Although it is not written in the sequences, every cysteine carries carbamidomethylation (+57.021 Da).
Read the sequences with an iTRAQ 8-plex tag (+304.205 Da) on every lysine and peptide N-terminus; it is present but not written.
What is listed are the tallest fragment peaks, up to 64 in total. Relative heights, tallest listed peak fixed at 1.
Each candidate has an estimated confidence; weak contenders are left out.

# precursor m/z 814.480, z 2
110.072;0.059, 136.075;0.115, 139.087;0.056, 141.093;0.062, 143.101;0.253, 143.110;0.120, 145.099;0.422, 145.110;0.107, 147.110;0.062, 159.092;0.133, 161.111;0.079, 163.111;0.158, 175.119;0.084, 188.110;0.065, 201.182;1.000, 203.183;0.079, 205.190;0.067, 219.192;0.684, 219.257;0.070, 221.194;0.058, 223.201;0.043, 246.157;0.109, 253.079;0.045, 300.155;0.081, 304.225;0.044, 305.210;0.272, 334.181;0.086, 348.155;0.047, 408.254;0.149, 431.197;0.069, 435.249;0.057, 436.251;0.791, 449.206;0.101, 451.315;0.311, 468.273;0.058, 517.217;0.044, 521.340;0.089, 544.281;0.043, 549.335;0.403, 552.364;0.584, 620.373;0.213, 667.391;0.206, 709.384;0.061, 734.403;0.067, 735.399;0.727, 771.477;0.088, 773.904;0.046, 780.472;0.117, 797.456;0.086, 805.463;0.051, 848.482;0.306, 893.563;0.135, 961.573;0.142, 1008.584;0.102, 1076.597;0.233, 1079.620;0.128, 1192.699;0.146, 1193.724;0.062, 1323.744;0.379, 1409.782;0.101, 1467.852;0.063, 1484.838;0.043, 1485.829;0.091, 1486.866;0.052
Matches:
1. MLADIIDTK - 0.99
Modifications: only the fixed ones
Chemical formula: C58[13C]14H126N16[15N]2O21S
Monoisotopic mass: 1626.9476 Da
From protein: VWFA domain-containing protein (C7M84_015310, A0A423SR26)
Residues: 370-378
Observed mass: 1626.945 Da
Order taken from the database: none
Interpreted peaks: 300.155 [int LAD], 305.210 [intact tag], 408.254 [a1], 436.251 [b1], 451.315 [y1], 521.340 [a2], 549.335 [b2], 552.364 [y2], 620.373 [b3], 667.391 [y3], 735.399 [b4], 780.472 [y4], 848.482 [b5], 893.563 [y5], 961.573 [b6], 1008.584 [y6], 1076.597 [b7], 1079.620 [y7], 1192.699 [y8]

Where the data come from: Sample: Penaeus vannamei. The sample: material: hepatopancreas; treatment: white spot syndrome virus infection; time: 12 h post infection. Digestion was done with trypsin. The instrument was Q Exactive HF.